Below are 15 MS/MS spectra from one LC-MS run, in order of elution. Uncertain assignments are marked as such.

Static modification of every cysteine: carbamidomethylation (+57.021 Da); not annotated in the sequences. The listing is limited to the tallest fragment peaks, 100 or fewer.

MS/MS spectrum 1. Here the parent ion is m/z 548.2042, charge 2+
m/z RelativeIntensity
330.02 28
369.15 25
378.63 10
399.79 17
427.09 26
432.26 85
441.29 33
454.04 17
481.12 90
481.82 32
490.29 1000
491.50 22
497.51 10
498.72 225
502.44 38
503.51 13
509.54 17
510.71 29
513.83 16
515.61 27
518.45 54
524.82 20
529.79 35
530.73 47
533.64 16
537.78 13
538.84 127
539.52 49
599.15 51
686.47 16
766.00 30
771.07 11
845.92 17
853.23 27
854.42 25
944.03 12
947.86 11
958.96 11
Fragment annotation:
- y4, 432.26
- y5, 599.15
- y6, 766.00
- y7, 853.23
- y7^2+, 427.09
- b3, 330.02
- prec-18^2+, 538.84
Likeliest peptide: EISS[Phospho]S[Phospho]PTSK
Chance of being right: 55%
Other possibilities: EIS[Phospho]SS[Phospho]PTSK (prob. 35%)
The site of the modification is ambiguous.
Protein: Serine/arginine repetitive matrix protein 2 (Srrm2, Q8BTI8) | Species: Mus musculus

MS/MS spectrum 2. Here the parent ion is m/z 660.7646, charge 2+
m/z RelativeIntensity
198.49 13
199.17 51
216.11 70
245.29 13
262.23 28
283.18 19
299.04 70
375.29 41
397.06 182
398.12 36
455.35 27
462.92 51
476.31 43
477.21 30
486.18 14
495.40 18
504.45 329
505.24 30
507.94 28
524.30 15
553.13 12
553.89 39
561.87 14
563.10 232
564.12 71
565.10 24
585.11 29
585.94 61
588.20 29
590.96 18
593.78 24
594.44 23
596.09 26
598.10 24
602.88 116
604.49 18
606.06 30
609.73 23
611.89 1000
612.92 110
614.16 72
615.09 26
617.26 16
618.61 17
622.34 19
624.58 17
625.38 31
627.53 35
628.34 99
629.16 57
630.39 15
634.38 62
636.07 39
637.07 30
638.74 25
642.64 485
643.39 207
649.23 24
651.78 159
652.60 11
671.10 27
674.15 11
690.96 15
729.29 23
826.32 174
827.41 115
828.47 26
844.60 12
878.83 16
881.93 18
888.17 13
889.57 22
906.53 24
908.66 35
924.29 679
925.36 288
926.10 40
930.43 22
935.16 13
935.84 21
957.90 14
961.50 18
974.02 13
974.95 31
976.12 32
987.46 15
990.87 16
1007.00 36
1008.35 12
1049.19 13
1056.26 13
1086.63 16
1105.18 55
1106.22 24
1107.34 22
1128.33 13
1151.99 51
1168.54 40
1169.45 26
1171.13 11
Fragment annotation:
- y2, 262.23
- y3, 375.29
- y4, 476.31
- y5, 643.39
- y8, 924.29
- b2, 216.11
- b3, 397.06
- y5-18, 625.38
- y7-98, 729.29
- y8-98, 826.32
- y8-18, 906.53
- y9-98^2+, 504.45
- b2-17, 199.17
- b3-98, 299.04
- b5-18, 563.10
- prec-98^2+, 611.89
- prec-18^2+, 651.78
- b3 isotope, 398.12
- y8 isotope, 925.36
Likeliest peptide: SQT[Phospho]PSPS[Phospho]TLSR
Chance of being right: 55%
Other possibilities: SQT[Phospho]PS[Phospho]PSTLSR (prob. 35%); SQT[Phospho]PSPST[Phospho]LSR (prob. 5%)
The site of the modification is ambiguous.
Protein: Ral GTPase-activating protein subunit alpha-1 (Ralgapa1, Q6GYP7) | Species: Mus musculus

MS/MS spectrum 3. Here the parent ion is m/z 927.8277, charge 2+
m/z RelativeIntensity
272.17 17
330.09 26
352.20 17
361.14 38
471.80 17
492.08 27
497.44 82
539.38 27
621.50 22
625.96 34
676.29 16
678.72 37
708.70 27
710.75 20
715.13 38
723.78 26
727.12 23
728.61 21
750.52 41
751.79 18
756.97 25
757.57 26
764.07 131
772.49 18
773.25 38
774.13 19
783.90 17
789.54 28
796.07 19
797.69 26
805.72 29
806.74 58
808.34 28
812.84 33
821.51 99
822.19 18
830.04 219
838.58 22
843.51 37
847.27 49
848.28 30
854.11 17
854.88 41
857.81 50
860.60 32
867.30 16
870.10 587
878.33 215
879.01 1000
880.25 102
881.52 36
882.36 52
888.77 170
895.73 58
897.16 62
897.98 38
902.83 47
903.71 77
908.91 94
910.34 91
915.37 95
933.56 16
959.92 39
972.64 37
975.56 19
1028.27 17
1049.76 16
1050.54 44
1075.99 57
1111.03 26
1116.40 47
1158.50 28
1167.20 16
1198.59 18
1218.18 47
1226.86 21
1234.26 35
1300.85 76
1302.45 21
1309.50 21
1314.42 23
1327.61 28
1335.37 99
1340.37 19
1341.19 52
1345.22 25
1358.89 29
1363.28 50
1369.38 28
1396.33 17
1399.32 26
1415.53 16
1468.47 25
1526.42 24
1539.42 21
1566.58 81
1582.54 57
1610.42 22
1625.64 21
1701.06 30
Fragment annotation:
- y3, 361.14
- y4, 492.08
- y11, 1399.32
- y13^2+, 821.51
- b10, 1234.26
- y12-98, 1415.53
- b5-98, 539.38
- b14-98, 1582.54
- a11, 1335.37
- b8-98 or y14^2+, 878.33
- prec-98^2+, 879.01
Likeliest peptide: VIENT[Phospho]DGS[Phospho]EEEMDAR
Chance of being right: 99%
PTMs: phosphorylation on T5 and phosphorylation on S8 | Share of listed intensity explained: 29% | Backbone bonds with an ion: 5 of 14 | Protein: Myosin-11 (Myh11, O08638) | Species: Mus musculus

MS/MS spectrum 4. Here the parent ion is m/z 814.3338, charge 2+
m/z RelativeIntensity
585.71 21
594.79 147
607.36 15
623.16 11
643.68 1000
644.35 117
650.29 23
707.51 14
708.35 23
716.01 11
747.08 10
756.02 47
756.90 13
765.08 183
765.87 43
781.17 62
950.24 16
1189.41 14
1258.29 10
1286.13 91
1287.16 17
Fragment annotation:
- y5, 623.16
- y11^2+, 643.68
- y12^2+, 708.35
- y11-98^2+, 594.79
- y13-18^2+, 756.02
- a7, 650.29
Likeliest peptide: VIEPPAAS[Phospho]CPSS[Phospho]PR
Chance of being right: 75%
Other possibilities: VIEPPAAS[Phospho]CPS[Phospho]SPR (prob. 15%)
The site of the modification is ambiguous.
Protein: Ral guanine nucleotide dissociation stimulator-like 3 (Rgl3, Q3UYI5) | Species: Mus musculus

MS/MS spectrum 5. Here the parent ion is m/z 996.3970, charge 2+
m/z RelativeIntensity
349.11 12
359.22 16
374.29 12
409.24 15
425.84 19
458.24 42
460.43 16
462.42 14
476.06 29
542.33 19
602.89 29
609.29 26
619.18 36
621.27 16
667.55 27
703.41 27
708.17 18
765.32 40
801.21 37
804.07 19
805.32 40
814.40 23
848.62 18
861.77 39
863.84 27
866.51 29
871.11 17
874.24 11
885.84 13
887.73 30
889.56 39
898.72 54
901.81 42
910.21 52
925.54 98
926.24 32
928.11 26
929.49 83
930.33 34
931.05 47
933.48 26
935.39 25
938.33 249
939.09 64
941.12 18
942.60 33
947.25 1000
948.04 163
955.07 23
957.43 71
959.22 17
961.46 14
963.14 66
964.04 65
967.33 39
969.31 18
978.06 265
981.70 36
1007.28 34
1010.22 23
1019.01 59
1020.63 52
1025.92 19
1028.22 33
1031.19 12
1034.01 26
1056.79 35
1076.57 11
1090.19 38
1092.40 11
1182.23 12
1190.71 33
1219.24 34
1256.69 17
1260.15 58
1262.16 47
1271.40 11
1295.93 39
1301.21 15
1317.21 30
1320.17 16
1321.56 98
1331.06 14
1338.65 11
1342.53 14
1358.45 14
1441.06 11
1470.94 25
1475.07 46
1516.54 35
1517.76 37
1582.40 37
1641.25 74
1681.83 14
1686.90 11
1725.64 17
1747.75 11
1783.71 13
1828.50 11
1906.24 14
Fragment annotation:
- y8, 765.32
- y9, 866.51
- y15, 1516.54
- b5, 476.06
- b8, 801.21
- y10-98, 935.39
- b5-18, 458.24
- b8-98, 703.41
- b11-98, 1028.22
- b19-98, 1747.75
- prec-98^2+, 947.25
Likeliest peptide: FTGVATGS[Phospho]TGS[Phospho]TGSCSVGAK
Chance of being right: 45%
Other possibilities: FTGVATGST[Phospho]GS[Phospho]TGSCSVGAK (prob. 25%); FTGVATGS[Phospho]TGST[Phospho]GSCSVGAK (prob. 10%); FTGVATGST[Phospho]GST[Phospho]GSCSVGAK (prob. 5%)
The site of the modification is ambiguous.
Protein: Serine/threonine-protein kinase tousled-like 1 (Tlk1, Q8C0V0) | Species: Mus musculus

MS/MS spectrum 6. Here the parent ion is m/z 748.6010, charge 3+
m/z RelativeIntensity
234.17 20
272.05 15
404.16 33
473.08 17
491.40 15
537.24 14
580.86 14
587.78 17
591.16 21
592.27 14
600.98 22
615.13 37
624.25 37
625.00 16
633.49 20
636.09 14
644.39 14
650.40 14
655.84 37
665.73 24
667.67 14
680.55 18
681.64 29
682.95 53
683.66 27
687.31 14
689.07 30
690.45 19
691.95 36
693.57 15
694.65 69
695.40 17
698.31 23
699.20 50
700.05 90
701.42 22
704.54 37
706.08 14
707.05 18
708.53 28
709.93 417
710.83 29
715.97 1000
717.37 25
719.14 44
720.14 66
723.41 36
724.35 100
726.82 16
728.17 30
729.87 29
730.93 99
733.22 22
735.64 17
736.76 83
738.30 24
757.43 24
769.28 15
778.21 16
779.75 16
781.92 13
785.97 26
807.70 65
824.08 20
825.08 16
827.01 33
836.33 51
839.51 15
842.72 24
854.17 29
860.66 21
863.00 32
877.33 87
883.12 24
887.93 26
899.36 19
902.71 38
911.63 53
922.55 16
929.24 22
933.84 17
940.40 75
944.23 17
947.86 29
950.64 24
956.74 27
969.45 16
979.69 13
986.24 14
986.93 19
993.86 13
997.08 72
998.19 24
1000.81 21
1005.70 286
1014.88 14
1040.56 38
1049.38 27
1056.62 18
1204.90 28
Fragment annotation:
- y2, 234.17
- y4, 404.16
- y8, 836.33
- y11^2+, 624.25
- b15^2+, 877.33
- b18^2+, 1005.70
- y13-98^2+, 701.42
- b11-98^2+, 591.16
- b12-98^2+, 655.84
- prec-98^3+, 715.97
Likeliest peptide: SQGPEMDT[Phospho]AS[Phospho]DEEDTSGLSK
Chance of being right: 55%
Other possibilities: S[Phospho]QGPEMDTAS[Phospho]DEEDTSGLSK (prob. 40%)
The site of the modification is ambiguous.
Protein: Ankyrin repeat domain 48 (Ankrd48, D3Z4K0) | Species: Mus musculus

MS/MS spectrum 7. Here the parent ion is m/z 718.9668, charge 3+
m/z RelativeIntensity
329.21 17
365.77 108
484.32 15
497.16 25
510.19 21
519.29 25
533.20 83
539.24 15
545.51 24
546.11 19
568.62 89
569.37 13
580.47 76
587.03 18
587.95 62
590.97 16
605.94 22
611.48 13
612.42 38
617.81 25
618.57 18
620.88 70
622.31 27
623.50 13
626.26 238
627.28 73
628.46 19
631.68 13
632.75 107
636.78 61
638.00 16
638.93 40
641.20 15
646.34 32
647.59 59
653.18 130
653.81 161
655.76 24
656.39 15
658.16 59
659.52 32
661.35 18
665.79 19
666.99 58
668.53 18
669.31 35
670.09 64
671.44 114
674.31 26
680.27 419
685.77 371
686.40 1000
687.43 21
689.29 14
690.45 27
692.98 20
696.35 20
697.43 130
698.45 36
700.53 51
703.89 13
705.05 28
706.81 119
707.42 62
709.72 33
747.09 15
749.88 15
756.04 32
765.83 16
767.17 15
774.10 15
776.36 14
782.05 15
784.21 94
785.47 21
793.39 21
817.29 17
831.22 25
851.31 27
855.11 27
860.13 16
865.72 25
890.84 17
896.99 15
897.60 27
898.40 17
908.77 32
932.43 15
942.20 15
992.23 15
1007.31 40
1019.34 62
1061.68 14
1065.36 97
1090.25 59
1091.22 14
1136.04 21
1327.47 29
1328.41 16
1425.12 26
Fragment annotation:
- y6^2+, 365.77
- y9, 1065.36
- y9^2+, 533.20
- y10^2+, 568.62
- y13^2+, 697.43
- b11, 1019.34
- b11^2+, 510.19
- y16-98^2+, 784.21
- prec-98^3+, 686.40
Likeliest peptide: QMSSGLASGAEAPAS[Phospho]PPPS[Phospho]PR
Chance of being right: 98%
PTMs: phosphorylation on S15 and phosphorylation on S19 | Share of listed intensity explained: 30% | Backbone bonds with an ion: 4 of 20 | Protein: Zinc finger CCCH domain-containing protein 3 (Zc3h3, Q8CHP0) | Species: Mus musculus

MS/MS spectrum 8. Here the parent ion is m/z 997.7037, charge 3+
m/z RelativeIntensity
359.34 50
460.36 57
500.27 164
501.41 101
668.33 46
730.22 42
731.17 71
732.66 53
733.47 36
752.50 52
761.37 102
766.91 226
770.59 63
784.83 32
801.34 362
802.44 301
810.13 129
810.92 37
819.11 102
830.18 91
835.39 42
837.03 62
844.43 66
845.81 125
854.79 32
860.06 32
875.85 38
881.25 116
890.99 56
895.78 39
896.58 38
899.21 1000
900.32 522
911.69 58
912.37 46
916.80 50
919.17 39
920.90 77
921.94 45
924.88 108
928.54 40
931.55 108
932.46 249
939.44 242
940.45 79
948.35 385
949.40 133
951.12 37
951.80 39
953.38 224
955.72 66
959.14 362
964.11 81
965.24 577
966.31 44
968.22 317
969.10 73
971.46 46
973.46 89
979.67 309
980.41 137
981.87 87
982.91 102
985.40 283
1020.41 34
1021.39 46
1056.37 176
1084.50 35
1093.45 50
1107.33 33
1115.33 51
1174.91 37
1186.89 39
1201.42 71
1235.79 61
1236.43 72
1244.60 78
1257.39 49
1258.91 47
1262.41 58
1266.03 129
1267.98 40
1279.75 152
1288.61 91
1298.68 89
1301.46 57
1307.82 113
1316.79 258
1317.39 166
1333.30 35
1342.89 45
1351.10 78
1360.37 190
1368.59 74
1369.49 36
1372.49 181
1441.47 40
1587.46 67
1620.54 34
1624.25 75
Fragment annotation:
- y3, 359.34
- y4, 460.36
- y7, 819.11
- y12^2+, 766.91
- y13^2+, 810.13
- y14^2+, 845.81
- y15^2+, 881.25
- y16^2+, 924.88
- y17^2+, 968.22
- y19^2+, 1093.45
- y21^2+, 1201.42
- y23^2+, 1288.61
- b13, 1301.46
- b14, 1372.49
- b24^2+, 1316.79
- y13-98^2+, 761.37
- y16-98^2+, 875.85
- b24-98^2+, 1267.98
- y13-18^2+ or y7-18, 801.34
- b10 or y9-17, 1056.37
- b25^2+ or b26-98^2+, 1360.37
- prec-98^3+, 965.24
Likeliest peptide: SISQSSTDSYSSAASYT[Phospho]DSS[Phospho]DDETSPR
Chance of being right: 35%
Other possibilities: SISQSSTDSYSSAASYT[Phospho]DS[Phospho]SDDETSPR (prob. 30%); SISQSSTDSYSSAASYTDS[Phospho]S[Phospho]DDETSPR (prob. 5%); SISQSSTDSYSSAASY[Phospho]TDS[Phospho]SDDETSPR (prob. 5%)
The site of the modification is ambiguous.

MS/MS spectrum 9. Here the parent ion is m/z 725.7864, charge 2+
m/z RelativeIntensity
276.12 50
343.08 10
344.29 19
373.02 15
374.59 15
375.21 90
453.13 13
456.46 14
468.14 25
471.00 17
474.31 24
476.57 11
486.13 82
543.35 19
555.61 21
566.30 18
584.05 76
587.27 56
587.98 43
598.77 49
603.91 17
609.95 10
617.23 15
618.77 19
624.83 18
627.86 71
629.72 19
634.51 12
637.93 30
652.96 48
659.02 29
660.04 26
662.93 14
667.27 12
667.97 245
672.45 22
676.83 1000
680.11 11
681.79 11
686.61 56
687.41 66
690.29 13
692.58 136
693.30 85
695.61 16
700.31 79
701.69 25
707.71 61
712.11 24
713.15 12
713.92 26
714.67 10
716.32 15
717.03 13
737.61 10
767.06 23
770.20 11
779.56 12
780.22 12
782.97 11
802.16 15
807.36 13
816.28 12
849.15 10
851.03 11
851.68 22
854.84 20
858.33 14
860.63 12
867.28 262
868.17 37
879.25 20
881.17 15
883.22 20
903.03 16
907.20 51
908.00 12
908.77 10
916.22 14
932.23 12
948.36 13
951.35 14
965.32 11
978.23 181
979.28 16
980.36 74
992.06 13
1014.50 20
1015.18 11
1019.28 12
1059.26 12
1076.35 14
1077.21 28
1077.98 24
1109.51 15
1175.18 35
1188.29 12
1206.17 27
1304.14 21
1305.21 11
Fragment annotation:
- y2, 276.12
- y3, 375.21
- y4, 474.31
- y6, 700.31
- y7, 867.28
- y8, 980.36
- y10^2+, 598.77
- b5, 584.05
- b10, 1175.18
- b4-98, 373.02
- b5-98, 486.13
- b6-98, 652.96
- b8-98, 879.25
- b9-98, 978.23
- b10-98, 1077.21
- prec-98^2+, 676.83
- y7 isotope, 868.17
- b9-98 isotope, 979.28
Likeliest peptide: S[Phospho]SSELS[Phospho]PEVVEK
Chance of being right: 55%
Other possibilities: SS[Phospho]SELS[Phospho]PEVVEK (prob. 30%)
The site of the modification is ambiguous.
Protein: Serine/arginine repetitive matrix protein 2 (Srrm2, Q8BTI8) | Species: Mus musculus

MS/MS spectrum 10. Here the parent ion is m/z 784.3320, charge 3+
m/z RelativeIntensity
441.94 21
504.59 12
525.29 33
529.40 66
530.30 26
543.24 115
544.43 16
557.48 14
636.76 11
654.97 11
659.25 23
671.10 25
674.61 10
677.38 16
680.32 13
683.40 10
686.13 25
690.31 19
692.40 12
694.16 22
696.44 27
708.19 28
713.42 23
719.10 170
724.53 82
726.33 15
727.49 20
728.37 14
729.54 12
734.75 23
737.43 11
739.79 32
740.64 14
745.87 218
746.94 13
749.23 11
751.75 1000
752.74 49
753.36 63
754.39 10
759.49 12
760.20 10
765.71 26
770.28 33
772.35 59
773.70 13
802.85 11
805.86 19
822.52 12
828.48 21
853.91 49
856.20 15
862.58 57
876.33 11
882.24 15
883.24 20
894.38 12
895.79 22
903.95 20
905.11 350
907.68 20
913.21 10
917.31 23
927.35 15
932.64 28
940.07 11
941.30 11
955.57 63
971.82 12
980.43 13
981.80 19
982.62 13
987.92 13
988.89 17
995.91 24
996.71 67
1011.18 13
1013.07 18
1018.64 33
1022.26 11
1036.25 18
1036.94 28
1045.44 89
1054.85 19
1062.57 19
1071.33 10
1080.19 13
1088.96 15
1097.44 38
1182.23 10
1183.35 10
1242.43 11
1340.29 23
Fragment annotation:
- y5, 529.40
- y6, 696.44
- y7, 753.36
- y13^2+, 724.53
- y16^2+, 905.11
- y17^2+, 955.57
- b6, 543.24
- b13^2+, 671.10
- b16^2+, 828.48
- b20^2+, 1045.44
- b6-18, 525.29
- b20-98^2+, 996.71
- prec-98^3+, 751.75
- y5 isotope, 530.30
- b6 isotope, 544.43
- y7 isotope, 754.39
Likeliest peptide: APSGETPPS[Phospho]PPLEEEGS[Phospho]PGLSR
Chance of being right: 90%
PTMs: phosphorylation on S9 and phosphorylation on S17 | Share of listed intensity explained: 53% | Backbone bonds with an ion: 8 of 21

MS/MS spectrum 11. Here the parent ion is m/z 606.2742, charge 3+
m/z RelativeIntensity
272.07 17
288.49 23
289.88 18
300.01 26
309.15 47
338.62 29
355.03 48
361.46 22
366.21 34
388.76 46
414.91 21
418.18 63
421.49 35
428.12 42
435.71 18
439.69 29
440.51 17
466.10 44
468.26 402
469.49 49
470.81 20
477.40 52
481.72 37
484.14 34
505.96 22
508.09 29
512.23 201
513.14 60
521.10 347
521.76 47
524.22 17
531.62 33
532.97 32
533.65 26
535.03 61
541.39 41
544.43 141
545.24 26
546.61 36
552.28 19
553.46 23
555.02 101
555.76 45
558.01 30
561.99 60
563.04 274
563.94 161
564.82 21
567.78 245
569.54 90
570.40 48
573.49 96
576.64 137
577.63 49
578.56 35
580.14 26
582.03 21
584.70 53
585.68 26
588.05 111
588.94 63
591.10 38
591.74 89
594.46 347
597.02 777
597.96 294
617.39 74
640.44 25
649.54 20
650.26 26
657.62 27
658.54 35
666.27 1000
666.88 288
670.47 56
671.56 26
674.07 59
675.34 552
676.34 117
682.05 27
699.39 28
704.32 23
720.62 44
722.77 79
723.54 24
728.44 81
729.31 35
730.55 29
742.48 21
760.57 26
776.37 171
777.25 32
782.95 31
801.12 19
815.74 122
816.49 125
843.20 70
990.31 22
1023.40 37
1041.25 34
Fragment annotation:
- y7, 843.20
- y9^2+, 521.10
- y12^2+, 675.34
- b4, 468.26
- b7, 776.37
- y9-18^2+, 512.23
- y12-18^2+, 666.27
- b7 isotope, 777.25
Likeliest peptide: APWIPPNPTS[Phospho]PPAS[Phospho]PK
Chance of being right: 90%
Other possibilities: APWIPPNPT[Phospho]SPPAS[Phospho]PK (prob. 5%)
The site of the modification is ambiguous.
PTMs: phosphorylation on S10 and phosphorylation on S14 | Share of listed intensity explained: 31% | Backbone bonds with an ion: 3 of 15

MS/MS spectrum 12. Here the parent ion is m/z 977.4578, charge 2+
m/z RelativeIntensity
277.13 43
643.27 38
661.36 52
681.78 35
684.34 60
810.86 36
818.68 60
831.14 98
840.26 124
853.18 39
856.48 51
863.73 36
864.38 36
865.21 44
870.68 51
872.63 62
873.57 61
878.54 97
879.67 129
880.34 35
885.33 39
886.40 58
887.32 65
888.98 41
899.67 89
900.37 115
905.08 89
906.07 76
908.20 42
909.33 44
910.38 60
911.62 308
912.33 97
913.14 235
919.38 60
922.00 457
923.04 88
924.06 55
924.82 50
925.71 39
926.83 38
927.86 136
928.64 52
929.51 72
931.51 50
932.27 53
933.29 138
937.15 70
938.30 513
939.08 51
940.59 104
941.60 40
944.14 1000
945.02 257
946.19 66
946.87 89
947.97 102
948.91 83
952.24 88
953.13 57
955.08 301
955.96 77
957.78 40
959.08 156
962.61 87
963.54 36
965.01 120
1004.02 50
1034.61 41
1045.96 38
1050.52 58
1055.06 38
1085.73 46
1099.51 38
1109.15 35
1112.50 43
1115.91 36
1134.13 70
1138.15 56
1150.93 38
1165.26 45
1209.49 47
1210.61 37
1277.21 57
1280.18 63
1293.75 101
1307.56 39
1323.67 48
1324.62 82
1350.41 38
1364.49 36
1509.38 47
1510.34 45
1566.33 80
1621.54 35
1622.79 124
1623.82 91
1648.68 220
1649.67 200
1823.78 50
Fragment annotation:
- y18^2+, 911.62
- b6, 643.27
- b14, 1323.67
- b10-18, 933.29
- a17, 1622.79
Likeliest peptide: METALPGPGPSPMGPTEER
Chance of being right: 60%

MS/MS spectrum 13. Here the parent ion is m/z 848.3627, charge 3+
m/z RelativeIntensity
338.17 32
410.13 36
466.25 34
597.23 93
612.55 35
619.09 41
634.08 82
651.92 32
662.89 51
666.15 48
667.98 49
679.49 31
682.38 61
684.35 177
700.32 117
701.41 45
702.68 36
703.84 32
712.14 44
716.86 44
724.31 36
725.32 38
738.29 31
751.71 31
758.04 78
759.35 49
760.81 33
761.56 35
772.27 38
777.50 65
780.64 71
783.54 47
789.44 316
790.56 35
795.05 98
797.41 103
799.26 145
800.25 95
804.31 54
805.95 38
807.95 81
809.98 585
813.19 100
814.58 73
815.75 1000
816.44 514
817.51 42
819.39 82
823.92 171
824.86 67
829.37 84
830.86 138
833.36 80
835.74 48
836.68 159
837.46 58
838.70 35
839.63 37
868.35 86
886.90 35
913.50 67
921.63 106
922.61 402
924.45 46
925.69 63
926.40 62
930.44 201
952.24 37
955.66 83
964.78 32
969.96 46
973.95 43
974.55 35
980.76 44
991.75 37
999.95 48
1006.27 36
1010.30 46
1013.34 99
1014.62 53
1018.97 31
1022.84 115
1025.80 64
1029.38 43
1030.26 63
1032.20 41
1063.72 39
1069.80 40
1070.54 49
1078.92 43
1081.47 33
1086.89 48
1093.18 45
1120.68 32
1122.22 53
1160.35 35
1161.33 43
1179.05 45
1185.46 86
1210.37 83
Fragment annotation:
- y2, 338.17
- y3, 466.25
- y4, 597.23
- y5, 684.35
- y6, 797.41
- y7, 926.40
- y8, 1013.34
- y9, 1070.54
- y11^2+, 634.08
- y14^2+, 789.44
- y16^2+, 922.61
- y18^2+, 1022.84
- b7, 700.32
- b18^2+, 930.44
- b22^2+, 1185.46
- b9-98, 868.35
- b18-18^2+, 921.63
- prec-98^3+, 815.75
- b7 isotope, 701.41
Likeliest peptide: NGSLQSLS[Phospho]VGSS[Phospho]PVGSEISMQYR
Chance of being right: 25%
Other possibilities: NGS[Phospho]LQSLSVGSS[Phospho]PVGSEISMQYR (prob. 20%); NGSLQS[Phospho]LSVGSS[Phospho]PVGSEISMQYR (prob. 15%); NGSLQSLS[Phospho]VGS[Phospho]SPVGSEISMQYR (prob. 10%)
The site of the modification is ambiguous.

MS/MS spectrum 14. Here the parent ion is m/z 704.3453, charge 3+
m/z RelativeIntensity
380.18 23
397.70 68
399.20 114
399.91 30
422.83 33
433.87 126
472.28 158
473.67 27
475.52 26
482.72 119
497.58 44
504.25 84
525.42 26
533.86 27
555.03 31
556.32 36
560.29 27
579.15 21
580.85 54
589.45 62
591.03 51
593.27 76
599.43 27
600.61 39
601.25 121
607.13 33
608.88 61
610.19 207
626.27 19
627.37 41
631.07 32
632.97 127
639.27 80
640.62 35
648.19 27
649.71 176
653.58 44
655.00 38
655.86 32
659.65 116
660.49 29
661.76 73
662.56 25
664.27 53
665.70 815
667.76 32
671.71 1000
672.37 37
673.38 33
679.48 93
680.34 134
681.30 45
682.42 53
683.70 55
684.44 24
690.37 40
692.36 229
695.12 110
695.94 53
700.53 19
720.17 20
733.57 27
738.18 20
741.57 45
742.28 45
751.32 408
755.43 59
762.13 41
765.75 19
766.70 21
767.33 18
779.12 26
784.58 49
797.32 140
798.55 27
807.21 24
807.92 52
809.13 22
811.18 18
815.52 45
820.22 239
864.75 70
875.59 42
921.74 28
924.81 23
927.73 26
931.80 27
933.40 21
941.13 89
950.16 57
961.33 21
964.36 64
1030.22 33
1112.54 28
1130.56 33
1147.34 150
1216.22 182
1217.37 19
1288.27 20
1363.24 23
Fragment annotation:
- y4, 472.28
- y5, 601.25
- y7, 797.32
- y7^2+, 399.20
- y8, 964.36
- y8^2+, 482.72
- y11^2+, 664.27
- y13^2+, 751.32
- b6, 610.19
- b11, 1147.34
- b15^2+, 820.22
- y8-98^2+, 433.87
- b7-17, 680.34
- y17-18^2+ or y17-17^2+, 941.13
- prec-98^3+, 671.71
- b7-17 isotope, 681.30
Likeliest peptide: LVGLNLSSS[Phospho]PVS[Phospho]PVESPLR
Chance of being right: 98%
PTMs: phosphorylation on S9 and phosphorylation on S12 | Share of listed intensity explained: 41% | Backbone bonds with an ion: 6 of 18 | Protein: Spindle and centriole-associated protein 1 (Spice1, Q8C804) | Species: Mus musculus

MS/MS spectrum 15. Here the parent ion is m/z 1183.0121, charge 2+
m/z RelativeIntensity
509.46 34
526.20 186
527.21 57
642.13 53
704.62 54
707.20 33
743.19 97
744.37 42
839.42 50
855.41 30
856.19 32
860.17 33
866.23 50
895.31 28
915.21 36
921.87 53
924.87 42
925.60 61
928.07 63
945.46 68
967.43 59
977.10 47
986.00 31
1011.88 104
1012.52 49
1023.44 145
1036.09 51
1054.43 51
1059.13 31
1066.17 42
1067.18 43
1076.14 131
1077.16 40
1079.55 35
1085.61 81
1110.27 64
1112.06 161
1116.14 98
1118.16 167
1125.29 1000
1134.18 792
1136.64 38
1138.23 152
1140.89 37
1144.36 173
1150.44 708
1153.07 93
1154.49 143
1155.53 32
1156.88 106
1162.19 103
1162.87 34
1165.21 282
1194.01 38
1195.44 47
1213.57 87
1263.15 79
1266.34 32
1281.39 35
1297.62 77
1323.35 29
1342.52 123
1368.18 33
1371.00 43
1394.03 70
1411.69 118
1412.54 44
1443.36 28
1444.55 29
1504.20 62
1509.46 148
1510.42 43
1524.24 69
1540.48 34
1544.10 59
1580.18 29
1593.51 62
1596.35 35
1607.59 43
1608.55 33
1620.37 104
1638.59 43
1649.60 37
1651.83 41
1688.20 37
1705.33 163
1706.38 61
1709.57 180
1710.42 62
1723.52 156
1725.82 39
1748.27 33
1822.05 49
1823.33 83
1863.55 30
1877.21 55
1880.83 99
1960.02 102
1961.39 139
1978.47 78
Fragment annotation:
- y6, 642.13
- y7, 743.19
- y9, 1023.44
- y11, 1281.39
- y13, 1509.46
- y14, 1638.59
- y15, 1709.57
- y18^2+, 1011.88
- b11, 1213.57
- b12, 1342.52
- b15, 1723.52
- y10-98, 1054.43
- y14-98, 1540.48
- b5-17, 526.20
- b11-18, 1195.44
- b13-98 or y13-98, 1411.69
- prec-98^2+, 1134.18
- b5-17 isotope, 527.21
- y7 isotope, 744.37
- y13 isotope, 1510.42
- y15 isotope, 1710.42
Likeliest peptide: ENVSLLAEDLEES[Phospho]LTSS[Phospho]VGGR
Chance of being right: 50%
Other possibilities: ENVSLLAEDLEES[Phospho]LTS[Phospho]SVGGR (prob. 30%); ENVSLLAEDLEESLT[Phospho]SS[Phospho]VGGR (prob. 5%); ENVSLLAEDLEESLT[Phospho]S[Phospho]SVGGR (prob. 5%)
The site of the modification is ambiguous.
Protein: Nuclear pore complex protein Nup133 (Nup133, Q8R0G9) | Species: Mus musculus

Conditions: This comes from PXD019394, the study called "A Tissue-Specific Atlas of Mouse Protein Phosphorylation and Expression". Material from Mus musculus was analysed. Enzyme used for proteolysis: trypsin. Instrument and fragmentation method: LTQ Orbitrap, CID. MS2 resolution: low (0.5 m/z tolerance).